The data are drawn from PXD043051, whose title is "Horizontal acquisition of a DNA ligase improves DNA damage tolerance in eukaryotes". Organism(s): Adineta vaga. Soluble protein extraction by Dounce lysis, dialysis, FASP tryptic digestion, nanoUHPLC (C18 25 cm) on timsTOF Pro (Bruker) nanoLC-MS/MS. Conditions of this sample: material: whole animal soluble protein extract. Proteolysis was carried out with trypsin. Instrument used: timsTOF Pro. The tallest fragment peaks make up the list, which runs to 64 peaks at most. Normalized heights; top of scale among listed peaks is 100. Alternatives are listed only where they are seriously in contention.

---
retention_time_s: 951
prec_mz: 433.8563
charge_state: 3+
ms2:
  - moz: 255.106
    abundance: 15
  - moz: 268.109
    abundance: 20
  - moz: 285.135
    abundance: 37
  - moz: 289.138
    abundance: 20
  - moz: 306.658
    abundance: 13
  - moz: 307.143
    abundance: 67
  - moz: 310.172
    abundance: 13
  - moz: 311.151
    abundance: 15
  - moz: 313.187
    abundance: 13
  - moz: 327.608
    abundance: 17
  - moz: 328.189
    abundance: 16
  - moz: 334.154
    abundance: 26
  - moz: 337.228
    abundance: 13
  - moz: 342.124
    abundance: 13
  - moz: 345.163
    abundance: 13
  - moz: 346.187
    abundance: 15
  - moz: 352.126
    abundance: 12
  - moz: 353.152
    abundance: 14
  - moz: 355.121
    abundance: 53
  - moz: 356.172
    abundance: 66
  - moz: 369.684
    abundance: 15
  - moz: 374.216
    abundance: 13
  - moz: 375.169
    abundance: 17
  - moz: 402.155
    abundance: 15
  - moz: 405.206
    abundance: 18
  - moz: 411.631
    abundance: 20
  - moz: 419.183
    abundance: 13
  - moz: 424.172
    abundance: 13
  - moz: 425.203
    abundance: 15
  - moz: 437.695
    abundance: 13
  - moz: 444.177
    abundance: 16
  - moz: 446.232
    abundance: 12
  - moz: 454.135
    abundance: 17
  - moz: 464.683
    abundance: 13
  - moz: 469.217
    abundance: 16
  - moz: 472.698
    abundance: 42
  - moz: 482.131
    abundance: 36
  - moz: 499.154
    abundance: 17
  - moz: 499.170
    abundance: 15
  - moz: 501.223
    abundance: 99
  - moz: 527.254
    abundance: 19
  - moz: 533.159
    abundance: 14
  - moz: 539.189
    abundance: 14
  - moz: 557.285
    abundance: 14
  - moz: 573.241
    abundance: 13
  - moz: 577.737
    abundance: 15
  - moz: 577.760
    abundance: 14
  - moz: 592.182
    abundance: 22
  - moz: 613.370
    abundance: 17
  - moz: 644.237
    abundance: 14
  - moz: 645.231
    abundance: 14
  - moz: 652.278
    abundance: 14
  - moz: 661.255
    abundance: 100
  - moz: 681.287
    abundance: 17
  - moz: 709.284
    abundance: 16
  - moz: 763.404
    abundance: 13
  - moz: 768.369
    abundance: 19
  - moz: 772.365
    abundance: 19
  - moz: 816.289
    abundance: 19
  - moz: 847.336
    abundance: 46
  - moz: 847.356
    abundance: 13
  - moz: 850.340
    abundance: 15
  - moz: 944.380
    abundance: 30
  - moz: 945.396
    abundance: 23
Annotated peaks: 307.143 y2; 501.223 y4; 661.255 y5; 847.336 y6; 424.172 y6^2; 944.380 y7; 472.698 y7^2; 285.135 b2; 356.172 b3; 311.151 b5-H2O^2; 355.121 internal-C[Carbamidomethyl]GH
Peptide call: FHAPWC[Carbamidomethyl]GHC[Carbamidomethyl]K [secure]
PTMs: carbamidomethylation on C6 and carbamidomethylation on C9
Molecular formula: C58H78N18O13S2
Mass error: +2.6 ppm
Explained intensity: 40%
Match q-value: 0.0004
Residues whose order the peaks leave open: F1-H2, G7-H8, C9-K10